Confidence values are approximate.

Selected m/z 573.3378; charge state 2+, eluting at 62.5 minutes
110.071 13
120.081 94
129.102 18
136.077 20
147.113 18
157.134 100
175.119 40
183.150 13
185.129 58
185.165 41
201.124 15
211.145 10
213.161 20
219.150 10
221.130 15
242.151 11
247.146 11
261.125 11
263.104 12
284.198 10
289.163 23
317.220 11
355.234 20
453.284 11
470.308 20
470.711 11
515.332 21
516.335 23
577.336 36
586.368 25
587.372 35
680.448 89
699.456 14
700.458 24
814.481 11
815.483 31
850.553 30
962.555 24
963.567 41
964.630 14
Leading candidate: ALFDLAGGLIR
Assignment confidence: very strong
Mods: none
Theoretical neutral mass: 1144.6604 Da
Matched intensity: 36%
Order taken from the database: A1-L2, G7-I10
Ion assignments:
157.134 → a2
120.081 → immonium F
185.129 → b2
175.119 → y1
586.368 → y6
515.332 → y5
699.456 → y7
242.151 → LAG internal
814.481 → y8
284.198 → GLI internal

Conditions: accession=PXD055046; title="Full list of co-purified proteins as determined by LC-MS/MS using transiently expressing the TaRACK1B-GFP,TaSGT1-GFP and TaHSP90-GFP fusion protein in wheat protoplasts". Taxon: Triticum aestivum. Sample details: material: protoplasts; genotype: transient expression of TaSGT1-GFP; treatment: bait TaSGT1-GFP; time: 16 h after transfection; extract: immunoprecipitation eluate. Digestion enzyme: trypsin. The fragmentation method was HCD.